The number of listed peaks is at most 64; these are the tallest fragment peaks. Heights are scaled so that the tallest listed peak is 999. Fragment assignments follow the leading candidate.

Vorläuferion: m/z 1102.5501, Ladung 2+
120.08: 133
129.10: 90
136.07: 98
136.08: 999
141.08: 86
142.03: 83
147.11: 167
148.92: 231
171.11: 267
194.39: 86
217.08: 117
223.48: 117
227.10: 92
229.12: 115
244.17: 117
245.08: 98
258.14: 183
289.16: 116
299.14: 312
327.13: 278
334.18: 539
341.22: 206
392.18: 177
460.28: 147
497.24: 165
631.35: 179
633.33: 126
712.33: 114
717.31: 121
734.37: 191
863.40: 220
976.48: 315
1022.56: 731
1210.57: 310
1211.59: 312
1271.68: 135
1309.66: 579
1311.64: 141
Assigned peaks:
  147.11 y1 +K
  460.28 y4 +ALE
  631.35 y6 +GN
  863.40 y8 +EC
  976.48 y9 +I
  1210.57 y11 +SF
  1309.66 y12 +V
  171.11 b2 +AV
  334.18 b3 +Y
  497.24 b4 +Y
  129.10 y1-H2O
  258.14 y2-H2O
  229.12 internal LD
  299.14 internal YY-CO
  327.13 internal YY
  392.18 internal YLD
  120.08 imm(F)
  136.08 imm(Y)
Rank 1: AVYYLDAVVSFIECGNALEK, probability 0.99
Modified residues: none
Error: -0.7 ppm
Share of listed intensity explained: 61%
Source protein: AF4/FMR2 family member 4 (AFF4, Q9UHB7)
Position in protein: 939-958

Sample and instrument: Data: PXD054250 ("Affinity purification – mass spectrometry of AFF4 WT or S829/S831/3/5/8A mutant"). The sample was prepared from Homo sapiens. Conditions of this sample: strain: HEK293T; material: cells; treatment: insulin; dose: 100 nM; time: 30 min; extract: anti-FLAG immunoprecipitation. Enzymatic digestion was performed using trypsin. The peptides were measured on Orbitrap Fusion Lumos. The peak lists were processed by MaxQuant, which moves fragments of known charge to their 1+ m/z.